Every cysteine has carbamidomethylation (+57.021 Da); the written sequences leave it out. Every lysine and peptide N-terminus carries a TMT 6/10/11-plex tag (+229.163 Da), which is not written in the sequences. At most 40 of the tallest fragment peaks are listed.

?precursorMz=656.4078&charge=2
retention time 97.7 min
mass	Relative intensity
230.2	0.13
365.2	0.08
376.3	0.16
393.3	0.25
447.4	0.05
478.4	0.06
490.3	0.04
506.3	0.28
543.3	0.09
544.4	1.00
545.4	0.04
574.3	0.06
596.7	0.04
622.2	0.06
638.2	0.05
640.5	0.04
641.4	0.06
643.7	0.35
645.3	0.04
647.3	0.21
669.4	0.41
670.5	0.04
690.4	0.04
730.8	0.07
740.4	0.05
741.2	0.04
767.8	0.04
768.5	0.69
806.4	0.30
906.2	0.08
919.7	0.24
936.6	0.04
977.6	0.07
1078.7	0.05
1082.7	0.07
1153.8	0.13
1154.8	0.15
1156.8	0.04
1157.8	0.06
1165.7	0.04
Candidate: YLYVPAK
Certainty: very strong
Elemental formula: C59[13C]8H104N10[15N]2O14 | Mass error: +0.5 ppm | Intensity explained: 75% | Backbone bonds with an ion: 6 of 6 | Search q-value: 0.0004 | Precursor neutral mass: 1310.801 Da | Residues the ladder does not order: none
Ions assigned:
| m/z | ion |
|---|---|
| 365.2 | a1 |
| 376.3 | y1 |
| 393.3 | b1 |
| 447.4 | y2 |
| 478.4 | a2 |
| 506.3 | b2 |
| 544.4 | y3 |
| 545.4 | y3 M+1 |
| 641.4 | a3 |
| 643.7 | y4 |
| 647.3 | parent-H2O++ |
| 669.4 | b3 |
| 670.5 | b3 M+1 |
| 740.4 | a4 |
| 768.5 | b4 |
| 806.4 | y5 |
| 919.7 | y6 |
| 936.6 | b6 |

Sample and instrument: Material from Paratrimastix pyriformis was analysed. Protein cleavage by trypsin. The mass spectrometer used was Orbitrap Fusion, with CID as the fragmentation method. Fragment tolerance: 0.5 m/z.